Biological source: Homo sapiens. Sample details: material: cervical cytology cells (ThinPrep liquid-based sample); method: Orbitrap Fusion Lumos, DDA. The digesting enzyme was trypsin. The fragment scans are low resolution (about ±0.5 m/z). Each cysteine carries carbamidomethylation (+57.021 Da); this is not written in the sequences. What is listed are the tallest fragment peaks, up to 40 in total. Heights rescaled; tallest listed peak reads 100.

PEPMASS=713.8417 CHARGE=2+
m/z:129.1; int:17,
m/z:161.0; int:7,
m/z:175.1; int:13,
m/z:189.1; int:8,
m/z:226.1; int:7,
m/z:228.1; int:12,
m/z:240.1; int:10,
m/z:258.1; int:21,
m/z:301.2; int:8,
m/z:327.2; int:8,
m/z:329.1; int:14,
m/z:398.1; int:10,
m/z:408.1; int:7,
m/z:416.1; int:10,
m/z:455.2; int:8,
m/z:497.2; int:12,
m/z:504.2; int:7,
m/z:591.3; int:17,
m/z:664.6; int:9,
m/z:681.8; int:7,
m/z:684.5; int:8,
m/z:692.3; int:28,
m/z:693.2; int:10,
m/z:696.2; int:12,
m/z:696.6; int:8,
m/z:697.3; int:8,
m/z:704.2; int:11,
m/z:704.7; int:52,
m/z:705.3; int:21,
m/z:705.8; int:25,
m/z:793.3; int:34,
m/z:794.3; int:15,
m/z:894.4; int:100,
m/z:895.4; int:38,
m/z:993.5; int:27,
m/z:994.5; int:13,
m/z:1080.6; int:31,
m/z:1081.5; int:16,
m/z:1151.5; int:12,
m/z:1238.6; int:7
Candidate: TSSASVTTTSNASGR
Reliability: 99%
Close rivals: none found
Modifications: none; Formula: C54H95N19O26; Monoisotopic mass: 1425.6696 Da; Precursor error: -0.5 ppm; Protein: Keratin, type I cytoskeletal 13 (KRT13, P13646); Location: 436-450; Order not fixed by the main ion series: T1-S2, N11-G14
Peaks accounted for:
161.0,a2
175.1,y1
189.1,b2
258.1,b3-H2O
301.2,y3-H2O
329.1,b4-H2O
416.1,b5-H2O
497.2,y10^2
504.2,y5
591.3,y6
692.3,y7
693.2,y7 isotope
704.7,precursor-H2O^2
793.3,y8
794.3,y8 isotope
894.4,y9
895.4,y9 isotope
993.5,y10
994.5,y10 isotope
1080.6,y11
1081.5,y11 isotope
1151.5,y12
1238.6,y13